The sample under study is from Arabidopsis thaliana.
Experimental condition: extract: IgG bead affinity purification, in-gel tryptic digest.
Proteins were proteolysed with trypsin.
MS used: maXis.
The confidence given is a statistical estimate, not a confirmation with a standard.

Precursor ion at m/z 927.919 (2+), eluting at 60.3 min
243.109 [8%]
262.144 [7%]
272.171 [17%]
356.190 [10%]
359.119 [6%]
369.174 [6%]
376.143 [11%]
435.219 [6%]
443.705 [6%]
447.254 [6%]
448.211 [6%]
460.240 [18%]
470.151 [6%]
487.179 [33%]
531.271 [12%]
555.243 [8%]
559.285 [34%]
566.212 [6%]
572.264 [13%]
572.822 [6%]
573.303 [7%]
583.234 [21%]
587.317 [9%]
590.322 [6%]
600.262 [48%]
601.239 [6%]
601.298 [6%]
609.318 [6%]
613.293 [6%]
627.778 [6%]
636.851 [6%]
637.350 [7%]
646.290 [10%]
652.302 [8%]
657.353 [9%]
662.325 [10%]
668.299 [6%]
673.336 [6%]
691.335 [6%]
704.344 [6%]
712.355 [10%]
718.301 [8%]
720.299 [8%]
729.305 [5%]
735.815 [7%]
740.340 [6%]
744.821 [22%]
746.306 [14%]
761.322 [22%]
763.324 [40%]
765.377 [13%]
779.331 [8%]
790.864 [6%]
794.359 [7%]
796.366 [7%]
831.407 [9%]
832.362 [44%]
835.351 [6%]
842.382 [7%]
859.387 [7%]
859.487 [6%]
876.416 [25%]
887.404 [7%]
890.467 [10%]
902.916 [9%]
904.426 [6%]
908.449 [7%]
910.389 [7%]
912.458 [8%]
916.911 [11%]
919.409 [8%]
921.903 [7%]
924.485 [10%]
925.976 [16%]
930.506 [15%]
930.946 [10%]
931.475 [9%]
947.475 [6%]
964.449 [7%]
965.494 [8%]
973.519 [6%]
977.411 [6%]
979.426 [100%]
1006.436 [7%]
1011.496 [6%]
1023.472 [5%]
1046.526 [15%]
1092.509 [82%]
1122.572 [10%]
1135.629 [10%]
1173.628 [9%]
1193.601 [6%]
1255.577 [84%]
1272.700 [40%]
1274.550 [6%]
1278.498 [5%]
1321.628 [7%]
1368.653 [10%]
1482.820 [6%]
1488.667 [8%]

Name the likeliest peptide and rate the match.
DENQLYIFADDC[Carbamidomethyl]VPR
Posterior probability: 0.99

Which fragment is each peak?
y8 at 979.43; y10 at 1255.58; y9 at 1092.51; b5 at 600.26; y7 at 832.36; b6 at 763.32; b4 at 487.18; b7 at 876.42; y6 at 761.32; b5-NH3 at 583.23; y2 at 272.17; b6-NH3 at 746.31; a5 at 572.26; y4 at 531.27; y5 at 646.29; y11 at 1368.65; int. NQL at 356.19; parent-NH3++ at 919.41; int. NQ at 243.11; b7-NH3 at 859.39; b8-NH3 at 1006.44; b3 at 359.12; b4-NH3 at 470.15; y12-NH3++ at 740.34; b8 at 1023.47

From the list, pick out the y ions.
y2, y4, y5, y6, y7, y8, y9, y10 and y11.

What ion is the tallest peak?
The m/z 979.426 peak is y8, meaning the last 8 residues (FADDCVPR), charge 1+.

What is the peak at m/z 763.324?
m/z 763.324 is assigned as b6, that is, the first 6 residues (DENQLY), charge 1+.

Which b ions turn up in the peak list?
b3, b4, b5, b6, b7 and b8.